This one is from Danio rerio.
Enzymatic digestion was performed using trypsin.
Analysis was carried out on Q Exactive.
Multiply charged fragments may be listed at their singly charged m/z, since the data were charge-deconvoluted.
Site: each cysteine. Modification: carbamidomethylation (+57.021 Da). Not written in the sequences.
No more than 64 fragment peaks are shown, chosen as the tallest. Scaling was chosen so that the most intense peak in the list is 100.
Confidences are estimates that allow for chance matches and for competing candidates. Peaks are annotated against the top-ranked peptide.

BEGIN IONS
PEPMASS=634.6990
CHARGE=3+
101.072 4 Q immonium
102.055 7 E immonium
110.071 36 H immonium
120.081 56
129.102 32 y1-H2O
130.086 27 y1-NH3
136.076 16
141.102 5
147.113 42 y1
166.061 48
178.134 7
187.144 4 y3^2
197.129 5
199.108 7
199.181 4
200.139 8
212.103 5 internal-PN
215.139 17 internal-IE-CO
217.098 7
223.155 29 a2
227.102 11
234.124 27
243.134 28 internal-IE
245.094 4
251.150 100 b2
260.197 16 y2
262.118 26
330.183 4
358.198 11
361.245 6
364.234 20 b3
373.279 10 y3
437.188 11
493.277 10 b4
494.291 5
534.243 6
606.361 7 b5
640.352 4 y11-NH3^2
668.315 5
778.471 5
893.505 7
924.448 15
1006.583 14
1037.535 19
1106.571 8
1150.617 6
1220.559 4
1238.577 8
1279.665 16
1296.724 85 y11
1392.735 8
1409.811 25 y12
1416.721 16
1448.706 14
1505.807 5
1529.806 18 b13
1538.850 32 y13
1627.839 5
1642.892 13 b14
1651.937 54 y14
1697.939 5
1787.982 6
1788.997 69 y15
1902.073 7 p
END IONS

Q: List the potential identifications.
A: IHIELPNEQARLDILK
Confidence in the match: 99%
Close rivals: none in contention

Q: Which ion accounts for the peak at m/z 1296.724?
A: The peak at m/z 1296.724 comes from y11, that is, the last 11 residues (PNEQARLDILK), charge 1+.

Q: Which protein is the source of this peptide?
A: 26S proteasome regulatory subunit 10B (psmc6, Q6DRD2), residues 299 to 314.

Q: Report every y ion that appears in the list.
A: y1, y2, y3, y11, y12, y13, y14 and y15.